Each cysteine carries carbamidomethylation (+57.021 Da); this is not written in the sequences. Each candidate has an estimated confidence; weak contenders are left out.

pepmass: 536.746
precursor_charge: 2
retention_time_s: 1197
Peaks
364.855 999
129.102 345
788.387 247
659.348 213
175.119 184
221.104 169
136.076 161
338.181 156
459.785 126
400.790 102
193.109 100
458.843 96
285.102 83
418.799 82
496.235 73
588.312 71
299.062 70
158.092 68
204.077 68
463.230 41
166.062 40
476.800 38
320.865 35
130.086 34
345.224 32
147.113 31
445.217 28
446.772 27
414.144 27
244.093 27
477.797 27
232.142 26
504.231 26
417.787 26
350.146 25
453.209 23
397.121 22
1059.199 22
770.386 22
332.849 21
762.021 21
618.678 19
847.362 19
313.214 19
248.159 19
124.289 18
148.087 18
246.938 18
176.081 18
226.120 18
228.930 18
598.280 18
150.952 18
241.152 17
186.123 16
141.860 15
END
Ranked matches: {"M[Oxidation]HEANEIGR": 0.99}
Modifications: oxidation on M1
Calculated mass: 1071.4767 Da
Share of listed intensity explained: 28%
Backbone bonds with an ion: 7 of 8
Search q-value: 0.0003
Precursor neutral mass: 1071.477 Da
Order not shown by the fragments: N5-E6
Peaks accounted for:
y1-NH3	158.092
y1	175.119
b2-CH4SO	221.104
y2	232.142
b2	285.102
y3	345.224
b3-CH4SO	350.146
b3	414.144
y8++	463.230
y5	588.312
y6	659.348
y7-H2O	770.386
y7	788.387

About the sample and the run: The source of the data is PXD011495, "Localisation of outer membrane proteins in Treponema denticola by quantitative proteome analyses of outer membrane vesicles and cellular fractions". The specimen is from Treponema denticola ATCC 35405. Conditions of this sample: strain: ATCC 35405. Peptides were produced with trypsin as the protease. Instrument and fragmentation method: Q Exactive, HCD.